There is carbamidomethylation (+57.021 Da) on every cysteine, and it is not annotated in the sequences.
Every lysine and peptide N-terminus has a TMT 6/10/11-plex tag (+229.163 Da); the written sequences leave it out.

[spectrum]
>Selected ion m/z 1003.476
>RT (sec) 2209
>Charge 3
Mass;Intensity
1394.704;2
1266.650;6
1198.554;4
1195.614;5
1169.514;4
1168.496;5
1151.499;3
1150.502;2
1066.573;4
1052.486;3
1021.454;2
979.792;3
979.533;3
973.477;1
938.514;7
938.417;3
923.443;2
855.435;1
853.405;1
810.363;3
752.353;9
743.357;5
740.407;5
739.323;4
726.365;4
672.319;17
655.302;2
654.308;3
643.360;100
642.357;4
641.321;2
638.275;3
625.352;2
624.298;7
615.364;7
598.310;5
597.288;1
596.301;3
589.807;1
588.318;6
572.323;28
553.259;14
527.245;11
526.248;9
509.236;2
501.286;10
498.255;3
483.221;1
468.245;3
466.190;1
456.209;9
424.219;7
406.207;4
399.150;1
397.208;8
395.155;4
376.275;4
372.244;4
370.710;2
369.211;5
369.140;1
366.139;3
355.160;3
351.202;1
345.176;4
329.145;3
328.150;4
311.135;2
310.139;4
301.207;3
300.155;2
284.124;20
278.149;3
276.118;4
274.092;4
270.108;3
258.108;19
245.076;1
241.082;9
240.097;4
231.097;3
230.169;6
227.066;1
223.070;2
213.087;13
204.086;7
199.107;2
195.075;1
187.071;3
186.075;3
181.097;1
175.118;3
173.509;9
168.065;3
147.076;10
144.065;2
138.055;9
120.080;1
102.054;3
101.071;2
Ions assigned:
y1	147.076
y2	276.118
y6	672.319
y7	743.357
y11	1198.554
b1	301.207
b2	372.244
b3	501.286
b4	572.323
b5	643.360
b6	740.407
b8	938.514
b9	1066.573
b10	1195.614
b11	1266.650
b12	1394.704
y2-18	258.108
y6-18	654.308
y8-18	853.405
b5-18	625.352
a5	615.364
internal-PT-18	181.097
internal-GE	187.071
internal-PT	199.107
internal-PD	213.087
internal-ET	231.097
internal-APD	284.124
internal-DAL	300.155
internal-TEP-18	310.139
internal-QEA-18	311.135
internal-TEP	328.150
internal-QEA	329.145
internal-APDA	355.160
internal-PDAL	397.208
internal-PPTQ	424.219
internal-PTQE	456.209
internal-PDALE	526.248
internal-PTQEA	527.245
internal-PPTQE	553.259
internal-PPTQEA	624.298
internal-PTQEAQ	655.302
Q immonium	101.071
E immonium	102.054
tag ion	230.169
Call: AAEAAPPTQEAQGETEPTEQAPDALEQ (secure)
PTMs: only the fixed ones | Monoisotopic mass: 3007.4097 Da | Protein match: Cell cycle and apoptosis regulator protein 2 (CCAR2, Q8N163) | Position in protein: 447-473 | Neutral mass: 3007.406 Da | Specificity: one end was not made by the enzyme | Residues whose order the peaks leave open: P7-T8, G13-E16, P17-Q20, P22-L25

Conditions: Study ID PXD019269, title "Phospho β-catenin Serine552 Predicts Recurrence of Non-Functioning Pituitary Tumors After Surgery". The biological source of the sample is Homo sapiens. The peptides result from digestion with trypsin. The fragmentation method was HCD, and the measurements were made on LTQ Orbitrap.